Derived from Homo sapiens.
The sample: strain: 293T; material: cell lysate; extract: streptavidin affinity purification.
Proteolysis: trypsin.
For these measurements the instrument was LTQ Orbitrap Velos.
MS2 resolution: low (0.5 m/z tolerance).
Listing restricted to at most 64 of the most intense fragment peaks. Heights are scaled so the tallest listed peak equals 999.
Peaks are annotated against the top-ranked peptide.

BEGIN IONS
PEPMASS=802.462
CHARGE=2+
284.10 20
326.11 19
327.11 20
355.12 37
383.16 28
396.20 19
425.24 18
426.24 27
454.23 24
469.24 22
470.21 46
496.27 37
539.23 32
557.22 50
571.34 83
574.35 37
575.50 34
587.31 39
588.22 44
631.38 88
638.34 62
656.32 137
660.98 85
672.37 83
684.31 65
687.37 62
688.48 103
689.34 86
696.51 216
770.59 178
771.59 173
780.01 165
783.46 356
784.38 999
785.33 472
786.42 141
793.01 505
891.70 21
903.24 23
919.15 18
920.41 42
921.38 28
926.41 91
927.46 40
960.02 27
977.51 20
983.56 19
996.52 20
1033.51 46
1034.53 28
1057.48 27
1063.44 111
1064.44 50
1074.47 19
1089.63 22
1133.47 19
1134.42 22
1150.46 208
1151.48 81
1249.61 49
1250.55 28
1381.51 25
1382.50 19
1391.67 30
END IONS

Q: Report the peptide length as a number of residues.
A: Length: 15 residues.

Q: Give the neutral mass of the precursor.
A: From (m/z − 1.00728) × 2 we get 1602.909 Da.

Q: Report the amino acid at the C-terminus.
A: It is arginine (R).

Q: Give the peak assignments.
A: 383.16 (y3) | 470.21 (y4) | 571.34 (y5) | 684.31 (y6) | 926.41 (y8) | 1063.44 (y9) | 1150.46 (y10) | 1249.61 (y11) | 660.98 (y12++) | 1391.67 (y13) | 696.51 (y13++) | 284.10 (b3) | 355.12 (b4) | 454.23 (b5) | 920.41 (b9) | 1033.51 (b10) | 1134.42 (b11) | 1133.47 (y10-NH3) | 327.11 (a4) | 426.24 (a5) | 793.01 (precursor-H2O++) | 921.38 (b9 iso1) | 927.46 (y8 iso1) | 1034.53 (b10 iso1) | 1064.44 (y9 iso1) | 1151.48 (y10 iso1) | 1250.55 (y11 iso1)

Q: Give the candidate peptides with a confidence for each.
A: VIAAVSHELITSTTR[+6.0201]
Match confidence: confident, 99%

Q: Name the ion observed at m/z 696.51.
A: That peak, m/z 696.51, is y13++: the last 13 residues (AAVSHELITSTTR), charge 2+.

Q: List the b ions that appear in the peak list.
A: b3, b4, b5, b9, b10 and b11.

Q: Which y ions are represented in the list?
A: y3, y4, y5, y6, y8, y9, y10, y11, y12 and y13.

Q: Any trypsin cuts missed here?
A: It has none.